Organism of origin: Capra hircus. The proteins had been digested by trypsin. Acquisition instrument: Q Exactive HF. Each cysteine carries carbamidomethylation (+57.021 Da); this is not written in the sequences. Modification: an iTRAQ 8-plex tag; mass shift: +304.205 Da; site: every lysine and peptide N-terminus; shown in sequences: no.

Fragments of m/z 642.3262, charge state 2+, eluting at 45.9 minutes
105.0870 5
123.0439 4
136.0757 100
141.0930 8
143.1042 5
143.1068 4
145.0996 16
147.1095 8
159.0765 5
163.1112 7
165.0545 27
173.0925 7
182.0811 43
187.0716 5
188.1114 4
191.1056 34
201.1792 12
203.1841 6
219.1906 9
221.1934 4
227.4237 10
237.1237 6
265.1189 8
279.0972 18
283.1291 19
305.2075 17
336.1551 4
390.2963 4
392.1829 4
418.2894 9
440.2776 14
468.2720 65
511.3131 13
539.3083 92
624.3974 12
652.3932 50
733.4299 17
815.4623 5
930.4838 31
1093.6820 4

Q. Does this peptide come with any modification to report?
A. No reportable modification.

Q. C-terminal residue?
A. Residue: tyrosine (Y).

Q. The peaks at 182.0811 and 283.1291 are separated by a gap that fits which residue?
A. Measured gap 101.0480 versus residue mass 101.0477: a match to threonine (T).

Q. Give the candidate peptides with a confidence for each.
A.
* YALYDATY (very strong, 99%)

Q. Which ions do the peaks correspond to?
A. imm Y at 136.0757 | int(DA-CO) at 159.0765 | int(AT) at 173.0925 | y1 at 182.0811 | int(DA) at 187.0716 | y2-H2O at 265.1189 | int(YD) at 279.0972 | y2 at 283.1291 | y3-H2O at 336.1551 | int(LYD) at 392.1829 | a1 at 440.2776 | b1 at 468.2720 | a2 at 511.3131 | b2 at 539.3083 | a3 at 624.3974 | b3 at 652.3932 | b4 at 815.4623 | b5 at 930.4838

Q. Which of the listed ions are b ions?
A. b1, b2, b3, b4 and b5.

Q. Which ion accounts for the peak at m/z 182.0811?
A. The ion observed at m/z 182.0811 is y1. It represents the last residue (Y), charge 1+.

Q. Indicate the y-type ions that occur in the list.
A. y1 and y2.